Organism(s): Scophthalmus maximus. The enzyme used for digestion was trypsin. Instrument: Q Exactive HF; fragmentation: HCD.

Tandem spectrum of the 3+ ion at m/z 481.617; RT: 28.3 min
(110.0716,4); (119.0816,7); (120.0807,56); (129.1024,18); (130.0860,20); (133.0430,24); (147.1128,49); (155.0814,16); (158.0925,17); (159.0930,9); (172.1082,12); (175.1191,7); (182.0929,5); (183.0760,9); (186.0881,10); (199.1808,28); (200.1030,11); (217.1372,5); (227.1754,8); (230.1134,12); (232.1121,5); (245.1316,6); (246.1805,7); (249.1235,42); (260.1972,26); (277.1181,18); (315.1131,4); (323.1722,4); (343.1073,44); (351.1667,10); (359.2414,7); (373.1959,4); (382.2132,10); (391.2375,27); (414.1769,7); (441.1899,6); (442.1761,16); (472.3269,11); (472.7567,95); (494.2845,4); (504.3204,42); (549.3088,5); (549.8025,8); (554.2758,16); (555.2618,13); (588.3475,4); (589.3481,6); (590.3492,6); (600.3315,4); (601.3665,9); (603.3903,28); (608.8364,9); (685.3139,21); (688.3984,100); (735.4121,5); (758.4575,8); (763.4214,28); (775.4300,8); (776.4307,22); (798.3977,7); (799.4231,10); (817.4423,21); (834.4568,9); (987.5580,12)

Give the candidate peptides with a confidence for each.
LLTQTQYHLVVK - 0.99

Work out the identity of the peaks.
110.07 → H immonium
129.10 → y1-18
130.09 → y1-17
147.11 → y1
199.18 → a2
227.18 → b2
246.18 → y2
494.28 → y8^2+
549.31 → y9-18^2+
549.80 → b9^2+
600.33 → y10-17^2+
608.84 → y10^2+
758.46 → y6
987.56 → y8

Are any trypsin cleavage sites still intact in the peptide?
Missed sites: 0.

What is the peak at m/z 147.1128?
The peak at m/z 147.1128 belongs to y1, i.e. the last residue (K), charge 1+.